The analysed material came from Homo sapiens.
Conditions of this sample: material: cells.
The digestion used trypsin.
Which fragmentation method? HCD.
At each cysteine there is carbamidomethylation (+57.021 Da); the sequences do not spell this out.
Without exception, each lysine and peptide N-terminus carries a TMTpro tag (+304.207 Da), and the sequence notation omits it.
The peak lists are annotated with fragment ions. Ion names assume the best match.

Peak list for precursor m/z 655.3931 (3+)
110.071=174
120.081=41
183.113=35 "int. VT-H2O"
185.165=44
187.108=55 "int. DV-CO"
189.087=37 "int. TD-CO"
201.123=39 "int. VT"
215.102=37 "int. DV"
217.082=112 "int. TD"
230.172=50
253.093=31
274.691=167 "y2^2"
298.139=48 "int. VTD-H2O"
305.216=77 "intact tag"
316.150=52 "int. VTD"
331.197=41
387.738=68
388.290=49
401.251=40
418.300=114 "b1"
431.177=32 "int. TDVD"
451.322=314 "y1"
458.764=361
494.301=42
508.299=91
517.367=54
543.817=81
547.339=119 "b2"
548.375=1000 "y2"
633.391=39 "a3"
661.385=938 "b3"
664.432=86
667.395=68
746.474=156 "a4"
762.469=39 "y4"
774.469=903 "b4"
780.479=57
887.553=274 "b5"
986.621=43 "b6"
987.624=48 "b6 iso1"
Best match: LENIIVTDVDPK
Match probability: 0.99
Modifications: only the fixed ones
Elemental formula: C76[13C]14H152N16[15N]4O27
Precursor mass error: +4.5 ppm
Explained intensity: 77%
Backbone bonds with an ion: 9 of 11
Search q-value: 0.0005
Protein match: Intermembrane lipid transfer protein VPS13C (VPS13C, Q709C8)